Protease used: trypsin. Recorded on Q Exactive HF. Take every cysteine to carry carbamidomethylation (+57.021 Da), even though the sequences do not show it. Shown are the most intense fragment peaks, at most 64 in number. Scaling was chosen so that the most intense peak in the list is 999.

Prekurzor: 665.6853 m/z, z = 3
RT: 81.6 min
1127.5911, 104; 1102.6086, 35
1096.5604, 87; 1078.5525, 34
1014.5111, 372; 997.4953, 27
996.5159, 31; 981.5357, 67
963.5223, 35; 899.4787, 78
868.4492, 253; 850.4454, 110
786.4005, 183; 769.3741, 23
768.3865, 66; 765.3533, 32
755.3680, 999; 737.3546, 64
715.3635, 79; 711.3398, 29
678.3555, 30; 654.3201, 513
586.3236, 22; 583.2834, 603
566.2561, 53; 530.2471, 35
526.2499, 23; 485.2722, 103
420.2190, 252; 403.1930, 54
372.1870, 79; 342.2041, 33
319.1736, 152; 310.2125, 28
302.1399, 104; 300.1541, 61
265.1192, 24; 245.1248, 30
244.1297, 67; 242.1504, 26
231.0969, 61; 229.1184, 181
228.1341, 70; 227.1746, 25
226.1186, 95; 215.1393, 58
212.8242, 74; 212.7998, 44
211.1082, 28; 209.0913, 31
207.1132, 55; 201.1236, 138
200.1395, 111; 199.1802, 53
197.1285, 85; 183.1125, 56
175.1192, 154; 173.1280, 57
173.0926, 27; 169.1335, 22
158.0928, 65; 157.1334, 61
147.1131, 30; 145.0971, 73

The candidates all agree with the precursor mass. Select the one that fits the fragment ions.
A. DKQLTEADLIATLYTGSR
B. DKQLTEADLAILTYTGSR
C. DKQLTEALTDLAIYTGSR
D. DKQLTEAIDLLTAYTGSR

The answer is D. Ion matches (b and y): 14 for A, 12 for B, 12 for C and 18 for D.

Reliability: very strong
Labelled peaks: 175.1192 = y1, 319.1736 = y3, 420.2190 = y4, 583.2834 = y5, 654.3201 = y6, 755.3680 = y7, 868.4492 = y8, 981.5357 = y9, 1096.5604 = y10, 244.1297 = b2, 372.1870 = b3, 485.2722 = b4, 586.3236 = b5, 715.3635 = b6, 786.4005 = b7, 899.4787 = b8, 1014.5111 = b9, 1127.5911 = b10, 158.0928 = y1-NH3, 245.1248 = y2-NH3, 403.1930 = y4-NH3, 566.2561 = y5-NH3, 737.3546 = y7-H2O, 850.4454 = y8-H2O, 963.5223 = y9-H2O, 1078.5525 = y10-H2O, 226.1186 = b2-H2O, 768.3865 = b7-H2O, 769.3741 = b7-NH3, 997.4953 = b9-NH3, 145.0971 = internal TA-CO, 173.0926 = internal TA, 197.1285 = internal LT-H2O, 199.1802 = internal LL-CO, 201.1236 = internal ID-CO, 215.1393 = internal LT, 227.1746 = internal LL, 229.1184 = internal ID, 231.0969 = internal TE, 242.1504 = internal QL, 265.1192 = internal YT, 300.1541 = internal AID, 342.2041 = internal IDL